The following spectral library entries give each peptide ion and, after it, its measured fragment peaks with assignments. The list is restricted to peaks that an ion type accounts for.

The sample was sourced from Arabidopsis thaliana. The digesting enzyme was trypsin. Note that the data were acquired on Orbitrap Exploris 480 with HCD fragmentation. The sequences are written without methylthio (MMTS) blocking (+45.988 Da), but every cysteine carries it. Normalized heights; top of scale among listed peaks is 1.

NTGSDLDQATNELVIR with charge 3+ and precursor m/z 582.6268
175.120 [0.824] [y1]
188.104 [0.459] [a2]
216.099 [0.627] [b2]
244.094 [0.351] [DQ internal]
288.204 [0.375] [y2]
387.273 [0.502] [y3]
475.180 [0.289] [b5]
500.358 [0.733] [y4]
588.262 [0.340] [b6]
629.399 [0.833] [y5]
743.444 [1.000] [y6]
844.492 [0.766] [y7]
897.523 [0.298] [y8-H2O]
915.528 [0.942] [y8]
1158.615 [0.461] [y10]
Confidence in the match: 0.99

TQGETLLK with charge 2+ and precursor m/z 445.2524
129.103 [0.295] [y1-H2O]
130.087 [0.173] [y1-NH3]
147.113 [0.367] [y1]
187.145 [0.152] [TL-CO internal]
215.139 [0.107] [TL internal]
230.114 [0.191] [b2]
260.198 [0.176] [y2]
288.120 [0.159] [GET internal]
373.282 [0.103] [y3]
385.724 [0.062] [y7-H2O 2+]
399.154 [0.104] [b4-NH3]
401.205 [0.142] [GETL internal]
474.330 [0.150] [y4]
660.394 [1.000] [y6]
771.427 [0.315] [y7-NH3]
788.455 [0.070] [y7]
Confidence in the match: 0.99